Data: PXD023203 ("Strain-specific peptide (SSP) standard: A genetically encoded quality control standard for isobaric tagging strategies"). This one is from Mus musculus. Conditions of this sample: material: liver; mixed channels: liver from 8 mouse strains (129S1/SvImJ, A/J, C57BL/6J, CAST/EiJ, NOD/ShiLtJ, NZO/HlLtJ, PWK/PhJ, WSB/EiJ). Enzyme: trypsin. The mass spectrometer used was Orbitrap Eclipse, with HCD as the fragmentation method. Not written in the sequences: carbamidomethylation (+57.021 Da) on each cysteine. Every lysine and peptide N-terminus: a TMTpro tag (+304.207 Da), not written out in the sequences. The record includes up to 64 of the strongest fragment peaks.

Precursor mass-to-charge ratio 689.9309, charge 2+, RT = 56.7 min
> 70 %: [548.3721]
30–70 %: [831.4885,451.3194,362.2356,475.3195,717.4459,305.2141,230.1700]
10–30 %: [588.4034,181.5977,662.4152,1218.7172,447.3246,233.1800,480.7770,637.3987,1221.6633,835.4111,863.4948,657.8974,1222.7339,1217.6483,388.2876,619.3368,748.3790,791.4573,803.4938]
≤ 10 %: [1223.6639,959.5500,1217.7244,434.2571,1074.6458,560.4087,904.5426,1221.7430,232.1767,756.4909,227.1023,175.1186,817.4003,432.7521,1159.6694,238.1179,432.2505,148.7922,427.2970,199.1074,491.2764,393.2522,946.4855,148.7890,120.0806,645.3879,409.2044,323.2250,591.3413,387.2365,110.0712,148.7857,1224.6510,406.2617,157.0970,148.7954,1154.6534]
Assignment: GILENPK
Estimated confidence: 99%
Modifications: only the fixed ones
Elemental formula: C50[13C]14H109N11[15N]4O17
Theoretical neutral mass: 1377.8477 Da
Precursor mass error: -0.3 ppm
Backbone bonds with an ion: 6 of 6
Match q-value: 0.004
From protein: Argininosuccinate synthase (Ass1, P16460)
Location: 193-199
Protein's organism: Mus musculus
Stretches of unproven order: none
Annotation: [(451.3194, "y1"), (548.3721, "y2"), (662.4152, "y3"), (791.4573, "y4"), (904.5426, "y5"), (362.2356, "b1"), (475.3195, "b2"), (588.4034, "b3"), (717.4459, "b4"), (831.4885, "b5"), (645.3879, "y3-17"), (447.3246, "a2"), (560.4087, "a3"), (803.4938, "a5"), (305.2141, "whole tag")]